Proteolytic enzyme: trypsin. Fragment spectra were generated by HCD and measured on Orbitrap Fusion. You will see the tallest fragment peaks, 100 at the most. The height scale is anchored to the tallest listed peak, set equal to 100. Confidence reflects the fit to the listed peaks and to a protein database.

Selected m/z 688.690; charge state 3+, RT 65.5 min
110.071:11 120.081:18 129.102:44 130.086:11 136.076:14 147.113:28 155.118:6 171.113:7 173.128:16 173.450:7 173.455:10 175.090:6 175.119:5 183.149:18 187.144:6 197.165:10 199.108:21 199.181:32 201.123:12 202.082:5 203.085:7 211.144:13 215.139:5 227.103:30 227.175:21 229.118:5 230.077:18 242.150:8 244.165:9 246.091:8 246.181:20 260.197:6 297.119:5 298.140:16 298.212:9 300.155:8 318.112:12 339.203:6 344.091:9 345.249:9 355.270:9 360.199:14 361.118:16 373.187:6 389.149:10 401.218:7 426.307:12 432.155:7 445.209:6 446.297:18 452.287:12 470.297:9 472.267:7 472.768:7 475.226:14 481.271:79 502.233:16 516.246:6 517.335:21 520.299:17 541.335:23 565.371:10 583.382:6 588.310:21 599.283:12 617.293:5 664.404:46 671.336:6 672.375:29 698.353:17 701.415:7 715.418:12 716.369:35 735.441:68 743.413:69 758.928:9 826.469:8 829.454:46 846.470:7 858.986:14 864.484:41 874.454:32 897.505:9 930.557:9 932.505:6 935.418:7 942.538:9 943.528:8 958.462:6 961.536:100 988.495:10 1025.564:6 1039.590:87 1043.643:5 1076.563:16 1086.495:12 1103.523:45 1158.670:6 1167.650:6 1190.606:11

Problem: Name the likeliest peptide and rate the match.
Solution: KILADMAMNDPEAFATVVK
Assignment confidence: confident

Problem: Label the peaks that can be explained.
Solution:
Imm-F	120.081
y(1)-H2O	129.102
y(1)-NH3	130.086
y(1)	147.113
y(3)²⁺	173.128
int(MA-CO)	175.090
int(PE-CO)	199.108
int(TV)	201.123
int(ND-CO)	202.082
int(MA)	203.085
y(4)-NH3²⁺	215.139
int(PE)	227.103
int(ND)	230.077
int(MN)	246.091
y(2)	246.181
int(PEA)	298.140
int(LAD)	300.155
int(ADM)	318.112
y(3)	345.249
b(3)	355.270
int(MND)	361.118
int(ADMA)	389.149
b(4)	426.307
int(AMND)	432.155
int(PEAF)	445.209
y(4)	446.297
y(9)-H2O²⁺	472.267
y(9)-H2O²⁺ M+1	472.768
y(9)²⁺	481.271
int(PEAFA)	516.246
y(5)	517.335
b(5)	541.335
int(PEAFAT)	617.293
y(6)	664.404
b(6)	672.375
a(7)	715.418
y(7)	735.441
b(7)	743.413
y(8)-H2O	846.470
y(8)	864.484
b(8)	874.454
y(9)-H2O	943.528
y(9)	961.536
b(9)	988.495
y(10)	1076.563
b(10)-NH3	1086.495
b(10)	1103.523
y(11)	1190.606
Probable second peptide in the scan: IIAATIENAQPILQIDNAR/3 at m/z 688.72, with y(1) 175.119, b(2) 227.175, b(3) 298.212, y(3) 360.199, b(5) 470.297, y(4) 475.226, b(6) 583.382, y(5) 588.310, y(6) 716.369, b(8) 826.469, y(7) 829.454, b(9) 897.505, y(8) 942.538, b(10) 1025.564, y(9) 1039.590, y(10) 1167.650